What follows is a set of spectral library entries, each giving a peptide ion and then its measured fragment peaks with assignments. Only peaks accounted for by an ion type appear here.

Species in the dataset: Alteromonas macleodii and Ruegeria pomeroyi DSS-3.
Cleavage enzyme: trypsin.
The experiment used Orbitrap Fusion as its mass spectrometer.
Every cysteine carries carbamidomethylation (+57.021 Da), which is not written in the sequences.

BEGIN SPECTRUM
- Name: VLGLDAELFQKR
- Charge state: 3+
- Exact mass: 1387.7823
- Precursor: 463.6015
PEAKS
175.119/63 (y1+);
185.165/100 (a2+);
213.159/31 (b2+);
286.139/38 (int(GLD));
431.274/15 (y3+);
446.256/24 (y7++);
503.768/23 (y8++);
578.341/56 (y4+);
588.821/50 (y10++);
691.423/52 (y5+);
820.465/37 (y6+);
891.500/36 (y7+);
1006.530/50 (y8+)
END SPECTRUM
Confidence: 99%

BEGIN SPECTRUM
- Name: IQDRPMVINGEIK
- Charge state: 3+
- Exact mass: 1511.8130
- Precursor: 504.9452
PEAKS
172.071/21 (int(NG));
225.123/14 (b2-NH3+);
242.150/15 (b2+);
260.197/98 (y2+);
301.115/38 (int(NGE));
400.193/18 (int(QDR));
414.197/15 (int(INGE));
446.262/24 (y4+);
513.274/16 (b4+);
560.305/50 (y5+);
578.829/27 (y10++);
636.342/58 (y11++);
673.388/34 (y6+);
691.860/48 (y12-NH3++);
700.370/100 (y12++);
713.376/19 (a6+);
741.369/35 (b6+);
812.445/34 (a7+);
840.438/55 (b7+);
1000.551/14 (y9+);
1253.630/15 (b11+)
END SPECTRUM
Confidence: 99%

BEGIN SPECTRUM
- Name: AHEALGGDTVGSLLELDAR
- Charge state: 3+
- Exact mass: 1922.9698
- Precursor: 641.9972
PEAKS
175.119/24 (y1+);
209.103/24 (b2+);
246.156/100 (y2+);
338.145/23 (b3+);
361.182/19 (y3+);
409.182/25 (b4+);
417.690/11 (b9-H2O++);
426.696/17 (b9++);
474.267/31 (y4+);
522.266/24 (b5+);
579.287/13 (b6+);
603.309/64 (y5+);
636.308/12 (b7+);
716.392/82 (y6+);
751.337/29 (b8+);
829.476/18 (y7+);
834.372/36 (b9-H2O+);
852.382/39 (b9+);
973.530/74 (y9+);
1077.494/21 (b12-H2O+);
1095.502/11 (b12+)
END SPECTRUM
Confidence: 99%

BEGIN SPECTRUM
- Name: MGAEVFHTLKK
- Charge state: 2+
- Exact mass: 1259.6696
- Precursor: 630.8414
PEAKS
161.074/16 (a2+);
189.069/100 (b2+);
201.087/25 (int(AE));
239.114/20 (int(HT));
258.108/39 (int(GAE));
260.106/79 (b3+);
275.208/32 (y2+);
285.137/22 (int(FH));
357.177/15 (int(GAEV));
361.154/16 (a4+);
368.171/11 (int(FHT-H2O));
386.181/20 (int(FHT));
388.292/16 (y3+);
389.148/43 (b4+);
480.294/15 (int(HTLK));
485.251/11 (int(VFHT));
489.340/35 (y4+);
536.812/16 (y9++);
565.322/34 (y10++);
608.386/11 (y5-H2O+);
626.398/44 (y5+);
772.344/12 (b7+);
773.466/81 (y6+);
872.535/45 (y7+);
1001.575/32 (y8+);
1072.615/17 (y9+);
1129.636/52 (y10+)
END SPECTRUM
Confidence: 99%

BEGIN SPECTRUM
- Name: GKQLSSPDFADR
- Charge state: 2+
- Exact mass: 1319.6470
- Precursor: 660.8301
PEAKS
158.092/28 (y1-NH3+);
169.097/24 (b2-NH3+);
175.119/92 (y1+);
186.123/57 (b2+);
296.170/22 (b3-H2O+);
314.180/28 (b3+);
508.251/39 (y4+);
720.328/39 (y6+);
807.357/35 (y7+);
894.397/100 (y8+);
1007.480/72 (y9+);
1135.530/21 (y10+)
END SPECTRUM
Confidence: 99%